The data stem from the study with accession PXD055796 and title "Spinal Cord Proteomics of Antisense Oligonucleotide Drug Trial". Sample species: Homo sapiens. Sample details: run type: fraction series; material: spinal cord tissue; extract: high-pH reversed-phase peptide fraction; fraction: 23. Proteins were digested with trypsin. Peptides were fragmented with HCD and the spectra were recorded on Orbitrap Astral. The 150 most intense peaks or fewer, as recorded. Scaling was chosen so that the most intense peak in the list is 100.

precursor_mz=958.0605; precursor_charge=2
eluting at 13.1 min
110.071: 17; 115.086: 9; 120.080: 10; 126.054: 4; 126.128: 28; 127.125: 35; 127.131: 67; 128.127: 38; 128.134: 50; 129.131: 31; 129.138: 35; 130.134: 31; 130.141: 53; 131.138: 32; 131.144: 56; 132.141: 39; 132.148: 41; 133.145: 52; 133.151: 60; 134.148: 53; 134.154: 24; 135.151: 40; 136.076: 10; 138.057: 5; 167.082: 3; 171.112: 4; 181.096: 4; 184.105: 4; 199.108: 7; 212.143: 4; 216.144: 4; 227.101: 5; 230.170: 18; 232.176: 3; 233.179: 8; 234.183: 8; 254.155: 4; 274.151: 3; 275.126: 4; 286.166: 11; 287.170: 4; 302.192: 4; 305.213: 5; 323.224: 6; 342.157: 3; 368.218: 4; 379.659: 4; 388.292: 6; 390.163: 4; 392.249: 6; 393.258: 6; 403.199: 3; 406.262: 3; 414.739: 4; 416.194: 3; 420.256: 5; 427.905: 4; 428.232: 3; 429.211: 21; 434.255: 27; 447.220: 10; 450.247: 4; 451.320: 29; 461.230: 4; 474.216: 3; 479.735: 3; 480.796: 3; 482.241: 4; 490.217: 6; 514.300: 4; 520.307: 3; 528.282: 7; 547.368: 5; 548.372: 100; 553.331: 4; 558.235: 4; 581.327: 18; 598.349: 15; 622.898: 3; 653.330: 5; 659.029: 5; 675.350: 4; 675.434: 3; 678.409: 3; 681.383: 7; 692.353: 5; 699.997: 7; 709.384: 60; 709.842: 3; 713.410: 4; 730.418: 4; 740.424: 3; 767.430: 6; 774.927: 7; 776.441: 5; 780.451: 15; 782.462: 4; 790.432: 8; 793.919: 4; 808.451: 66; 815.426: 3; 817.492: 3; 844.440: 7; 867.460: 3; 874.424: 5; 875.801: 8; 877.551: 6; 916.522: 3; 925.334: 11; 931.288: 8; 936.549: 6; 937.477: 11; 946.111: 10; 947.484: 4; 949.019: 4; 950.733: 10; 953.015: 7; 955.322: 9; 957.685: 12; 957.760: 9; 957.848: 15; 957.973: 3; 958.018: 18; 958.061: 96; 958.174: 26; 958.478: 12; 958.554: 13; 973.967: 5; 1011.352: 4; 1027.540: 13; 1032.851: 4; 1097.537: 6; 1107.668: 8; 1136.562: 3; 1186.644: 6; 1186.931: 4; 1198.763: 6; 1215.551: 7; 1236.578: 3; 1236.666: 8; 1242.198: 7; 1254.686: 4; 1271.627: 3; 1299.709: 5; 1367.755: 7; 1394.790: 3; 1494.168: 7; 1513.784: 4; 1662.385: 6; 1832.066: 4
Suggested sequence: [+304.2071]-EFQVPTFTIPK[+304.2071]
Chance of being right: 0.99
Modifications: a TMTpro tag on the N-terminus and a TMTpro tag on K11
Formula: C79[13C]14H145N15[15N]4O23
Calculated mass: 1914.1112 Da
Precursor mass error: -2.5 ppm
Intensity explained: 64%
Cleavages seen: 6 of 10
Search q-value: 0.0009
Source protein: Apolipoprotein B-100 (APOB, P04114)
Organism: Homo sapiens
Observed mass: 1914.106 Da
Order not fixed by the main ion series: P5-I9
Peak labels: 451.320 [y1]; 548.372 [y2]; 1107.668 [y7]; 434.255 [b1]; 581.327 [b2]; 709.384 [b3]; 808.451 [b4]; 1367.755 [b9]; 692.353 [b3-NH3]; 790.432 [b4-H2O]; 1236.666 [b8-H2O]; 406.262 [a1]; 553.331 [a2]; 681.383 [a3]; 958.061 [precursor^2]; 447.220 [PTFT internal]; 120.080 [immonium F]; 305.213 [tag ion]; 126.128 [reporter]; 127.125 [reporter]; 127.131 [reporter]; 128.127 [reporter]; 128.134 [reporter]; 129.131 [reporter]; 129.138 [reporter]; 130.134 [reporter]; 130.141 [reporter]; 131.138 [reporter]; 131.144 [reporter]; 132.141 [reporter]; 132.148 [reporter]; 133.145 [reporter]; 133.151 [reporter]; 134.148 [reporter]; 134.154 [reporter]; 135.151 [reporter]; 958.554 [precursor^2 13C]